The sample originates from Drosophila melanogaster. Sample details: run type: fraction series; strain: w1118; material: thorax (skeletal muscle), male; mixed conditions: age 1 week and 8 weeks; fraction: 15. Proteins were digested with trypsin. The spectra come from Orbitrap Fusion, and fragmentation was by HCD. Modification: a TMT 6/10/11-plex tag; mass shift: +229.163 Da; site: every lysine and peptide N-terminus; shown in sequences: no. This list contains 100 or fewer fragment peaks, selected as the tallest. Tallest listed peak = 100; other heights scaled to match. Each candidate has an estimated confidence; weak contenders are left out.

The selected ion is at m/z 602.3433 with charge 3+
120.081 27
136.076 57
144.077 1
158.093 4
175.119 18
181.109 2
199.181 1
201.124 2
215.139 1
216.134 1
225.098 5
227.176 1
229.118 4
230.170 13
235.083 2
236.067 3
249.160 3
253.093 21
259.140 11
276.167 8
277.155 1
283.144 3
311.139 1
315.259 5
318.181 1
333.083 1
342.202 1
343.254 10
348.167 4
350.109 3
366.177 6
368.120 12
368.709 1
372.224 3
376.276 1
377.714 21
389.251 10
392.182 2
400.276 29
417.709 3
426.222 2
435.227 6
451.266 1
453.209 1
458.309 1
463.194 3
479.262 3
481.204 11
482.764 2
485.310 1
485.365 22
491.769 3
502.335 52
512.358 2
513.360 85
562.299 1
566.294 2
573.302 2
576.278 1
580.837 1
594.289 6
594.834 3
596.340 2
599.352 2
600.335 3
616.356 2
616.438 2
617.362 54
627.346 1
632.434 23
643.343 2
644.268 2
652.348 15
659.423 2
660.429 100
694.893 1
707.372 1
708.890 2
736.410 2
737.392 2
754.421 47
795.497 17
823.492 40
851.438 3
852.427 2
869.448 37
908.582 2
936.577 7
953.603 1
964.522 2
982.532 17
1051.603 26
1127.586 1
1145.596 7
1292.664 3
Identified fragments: [(175.119, "y1"), (276.167, "y2"), (389.251, "y3"), (502.335, "y4"), (617.362, "y5"), (754.421, "y6"), (377.714, "y6++"), (869.448, "y7"), (435.227, "y7++"), (982.532, "y8"), (491.769, "y8++"), (1145.596, "y9"), (573.302, "y9++"), (1292.664, "y10"), (343.254, "b1"), (400.276, "b2"), (513.360, "b3"), (660.429, "b4"), (823.492, "b5"), (936.577, "b6"), (1051.603, "b7"), (594.834, "b8++"), (652.348, "b9++"), (708.890, "b10++"), (158.093, "y1-NH3"), (259.140, "y2-NH3"), (372.224, "y3-NH3"), (485.310, "y4-NH3"), (599.352, "y5-H2O"), (600.335, "y5-NH3"), (736.410, "y6-H2O"), (737.392, "y6-NH3"), (368.709, "y6-H2O++"), (851.438, "y7-H2O"), (852.427, "y7-NH3"), (426.222, "y7-H2O++"), (964.522, "y8-H2O"), (482.764, "y8-H2O++"), (1127.586, "y9-H2O"), (643.343, "b9-H2O++"), (315.259, "a1"), (485.365, "a3"), (632.434, "a4"), (795.497, "a5"), (908.582, "a6"), (596.340, "p-H2O+++"), (199.181, "int(LI-CO)"), (201.124, "int(LD-CO)"), (215.139, "int(IT)"), (225.098, "int(DH-CO)"), (227.176, "int(LI)"), (229.118, "int(LD)"), (249.160, "int(YL-CO)"), (253.093, "int(DH)"), (277.155, "int(YL)"), (283.144, "int(FY-CO)"), (311.139, "int(FY)"), (318.181, "int(GLF)"), (342.202, "int(DLI)"), (366.177, "int(LDH)"), (368.120, "int(DHD)"), (392.182, "int(YLD)"), (479.262, "int(HDLI)"), (481.204, "int(LDHD)"), (120.081, "imm(F)"), (136.076, "imm(Y)"), (230.170, "cleaved tag")]
Putative IDs:
* LGLFYLDHDLITR [secure]
Formula: C82[13C]4H134N19[15N]O22; Calculated mass: 1804.0086 Da; Share of listed intensity explained: 95%; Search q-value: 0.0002; Taxon: Drosophila melanogaster; Order not shown by the fragments: none